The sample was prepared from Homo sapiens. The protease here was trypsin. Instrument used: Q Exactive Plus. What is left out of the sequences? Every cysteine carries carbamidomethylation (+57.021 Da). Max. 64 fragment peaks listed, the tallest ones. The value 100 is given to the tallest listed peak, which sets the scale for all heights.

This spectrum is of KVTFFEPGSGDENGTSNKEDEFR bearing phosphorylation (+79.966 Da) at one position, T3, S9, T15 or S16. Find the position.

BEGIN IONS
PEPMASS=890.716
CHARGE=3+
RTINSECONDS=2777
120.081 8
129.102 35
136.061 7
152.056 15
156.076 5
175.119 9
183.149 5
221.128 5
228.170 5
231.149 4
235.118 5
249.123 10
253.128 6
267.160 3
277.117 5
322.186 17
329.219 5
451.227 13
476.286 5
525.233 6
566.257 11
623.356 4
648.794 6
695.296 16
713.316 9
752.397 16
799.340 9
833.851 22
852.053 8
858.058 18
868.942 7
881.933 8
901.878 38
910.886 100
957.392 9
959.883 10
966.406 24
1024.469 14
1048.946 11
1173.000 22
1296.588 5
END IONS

Compatible with b3 at 329.219, b6 at 752.397 and y17^2 at 959.883: S9. Not compatible: T3. The ion evidence from y11^2 at 648.794, y12^2 at 713.316 and y14^2 at 799.340 matches a modified S9 and not a modification on T15. Modification at S9 explains y12^2 at 713.316, y14^2 at 799.340 and y8 at 1024.469; modification at S16 does not. The peptide is KVTFFEPGS(ph)GDENGTSNKEDEFR; the site is S9.

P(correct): 99%
Fragment matches: 175.12 is y1 | 322.19 is y2 | 451.23 is y3 | 566.26 is y4 | 695.30 is y5 | 1024.47 is y8 | 1296.59 is y11 | 648.79 is y11^2 | 713.32 is y12^2 | 799.34 is y14^2 | 959.88 is y17^2 | 228.17 is b2 | 329.22 is b3 | 476.29 is b4 | 623.36 is b5 | 752.40 is b6 | 833.85 is y15-H3PO4^2 | 910.89 is y17-H3PO4^2 | 1048.95 is y19-H3PO4^2 | 1173.00 is y21-H3PO4^2 | 858.06 is p-H3PO4^3 | 221.13 is internal-TF-CO | 249.12 is internal-TF | 277.12 is internal-FE | 525.23 is internal-TFFE | 120.08 is imm. F